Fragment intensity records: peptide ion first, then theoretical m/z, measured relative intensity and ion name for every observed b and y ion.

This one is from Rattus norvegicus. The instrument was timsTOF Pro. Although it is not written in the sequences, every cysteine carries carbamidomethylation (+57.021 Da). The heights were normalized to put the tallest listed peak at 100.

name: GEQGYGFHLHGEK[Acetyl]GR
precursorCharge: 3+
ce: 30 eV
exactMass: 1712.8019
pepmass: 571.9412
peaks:
#1 m_z=363.1881; i=48; label=y6++
#2 m_z=419.7301; i=41; label=y7++
#3 m_z=488.2596; i=44; label=y8++
#4 m_z=561.7938; i=23; label=y9++
#5 m_z=588.3100; i=39; label=y5+
#6 m_z=590.3045; i=45; label=y10++
#7 m_z=656.7889; i=31; label=b12++
#8 m_z=671.8362; i=13; label=y11++
#9 m_z=700.3469; i=69; label=y12++
#10 m_z=725.3689; i=22; label=y6+
#11 m_z=764.3762; i=100; label=y13++
#12 m_z=838.4530; i=22; label=y7+
#13 m_z=876.3635; i=28; label=b8+
#14 m_z=975.5119; i=19; label=y8+

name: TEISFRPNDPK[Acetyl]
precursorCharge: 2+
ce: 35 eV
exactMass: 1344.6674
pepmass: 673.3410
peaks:
#1 m_z=231.0975; i=42; label=b2+
#2 m_z=286.1761; i=58; label=y2+
#3 m_z=344.1816; i=100; label=b3+
#4 m_z=401.2031; i=54; label=y3+
#5 m_z=515.2460; i=60; label=y4+
#6 m_z=612.2988; i=37; label=y5+
#7 m_z=734.3832; i=58; label=b6+
#8 m_z=768.3999; i=38; label=y6+
#9 m_z=831.4359; i=40; label=b7+
#10 m_z=915.4683; i=44; label=y7+
#11 m_z=945.4789; i=24; label=b8+
#12 m_z=1002.5003; i=84; label=y8+
#13 m_z=1060.5059; i=44; label=b9+
#14 m_z=1115.5844; i=68; label=y9+

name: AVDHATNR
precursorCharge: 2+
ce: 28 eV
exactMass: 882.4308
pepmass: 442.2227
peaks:
#1 m_z=286.1397; i=25; label=b3+
#2 m_z=289.1619; i=35; label=y2+
#3 m_z=390.2096; i=38; label=y3+
#4 m_z=423.1987; i=42; label=b4+
#5 m_z=461.2467; i=85; label=y4+
#6 m_z=494.2358; i=25; label=b5+
#7 m_z=595.2834; i=42; label=b6+
#8 m_z=598.3056; i=100; label=y5+
#9 m_z=709.3264; i=17; label=b7+
#10 m_z=713.3325; i=58; label=y6+
#11 m_z=812.4009; i=14; label=y7+

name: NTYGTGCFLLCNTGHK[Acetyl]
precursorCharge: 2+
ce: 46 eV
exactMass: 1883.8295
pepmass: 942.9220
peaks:
#1 m_z=326.1823; i=37; label=y2+
#2 m_z=379.1612; i=27; label=b3+
#3 m_z=383.2037; i=48; label=y3+
#4 m_z=436.1827; i=34; label=b4+
#5 m_z=484.2514; i=12; label=y4+
#6 m_z=537.2303; i=19; label=b5+
#7 m_z=598.2944; i=100; label=y5+
#8 m_z=754.2825; i=21; label=b7+
#9 m_z=758.3250; i=25; label=y6+
#10 m_z=871.4091; i=55; label=y7+
#11 m_z=901.3509; i=29; label=b8+
#12 m_z=984.4931; i=34; label=y8+
#13 m_z=1014.4349; i=22; label=b9+
#14 m_z=1127.5190; i=16; label=b10+
#15 m_z=1131.5615; i=25; label=y9+
#16 m_z=1287.5497; i=9; label=b11+
#17 m_z=1291.5922; i=23; label=y10+
#18 m_z=1348.6136; i=26; label=y11+
#19 m_z=1449.6614; i=12; label=y12+
#20 m_z=1506.6827; i=8; label=y13+

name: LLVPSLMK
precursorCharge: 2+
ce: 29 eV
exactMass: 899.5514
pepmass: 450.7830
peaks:
#1 m_z=278.1533; i=18; label=y2+
#2 m_z=391.2374; i=35; label=y3+
#3 m_z=478.2694; i=66; label=y4+
#4 m_z=575.3221; i=100; label=y5+
#5 m_z=623.4127; i=59; label=b6+
#6 m_z=674.3906; i=38; label=y6+
#7 m_z=787.4746; i=42; label=y7+

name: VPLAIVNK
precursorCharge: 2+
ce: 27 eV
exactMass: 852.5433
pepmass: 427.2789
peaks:
#1 m_z=261.1557; i=38; label=y2+
#2 m_z=310.2125; i=25; label=b3+
#3 m_z=360.2242; i=21; label=y3+
#4 m_z=381.2496; i=29; label=b4+
#5 m_z=473.3082; i=57; label=y4+
#6 m_z=494.3337; i=62; label=b5+
#7 m_z=544.3453; i=100; label=y5+
#8 m_z=593.4021; i=34; label=b6+
#9 m_z=657.4294; i=76; label=y6+
#10 m_z=707.4450; i=25; label=b7+
#11 m_z=754.4822; i=81; label=y7+

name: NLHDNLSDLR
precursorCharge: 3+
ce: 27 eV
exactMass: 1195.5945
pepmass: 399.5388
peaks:
#1 m_z=288.2030; i=56; label=y2+
#2 m_z=297.6352; i=59; label=b5++
#3 m_z=365.1932; i=49; label=b3+
#4 m_z=403.2299; i=66; label=y3+
#5 m_z=480.2201; i=24; label=b4+
#6 m_z=485.2411; i=100; label=y8++
#7 m_z=490.2620; i=79; label=y4+
#8 m_z=541.7831; i=77; label=y9++
#9 m_z=594.2631; i=76; label=b5+
#10 m_z=603.3461; i=30; label=y5+
#11 m_z=707.3471; i=36; label=b6+
#12 m_z=717.3890; i=23; label=y6+
#13 m_z=832.4159; i=42; label=y7+

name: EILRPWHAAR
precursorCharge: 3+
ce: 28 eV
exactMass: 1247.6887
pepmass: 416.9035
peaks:
#1 m_z=317.1932; i=100; label=y3+
#2 m_z=369.1957; i=62; label=y6++
#3 m_z=447.2463; i=58; label=y7++
#4 m_z=454.2521; i=48; label=y4+
#5 m_z=503.7883; i=95; label=y8++
#6 m_z=560.3303; i=90; label=y9++
#7 m_z=609.3719; i=68; label=b5+
#8 m_z=737.3842; i=29; label=y6+
#9 m_z=795.4512; i=20; label=b6+

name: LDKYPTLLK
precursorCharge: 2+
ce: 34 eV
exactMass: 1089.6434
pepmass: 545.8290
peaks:
#1 m_z=357.2133; i=16; label=b3+
#2 m_z=520.2766; i=87; label=b4+
#3 m_z=571.3813; i=100; label=y5+
#4 m_z=617.3293; i=24; label=b5+
#5 m_z=734.4447; i=24; label=y6+
#6 m_z=831.4611; i=18; label=b7+
#7 m_z=862.5397; i=7; label=y7+
#8 m_z=977.5666; i=7; label=y8+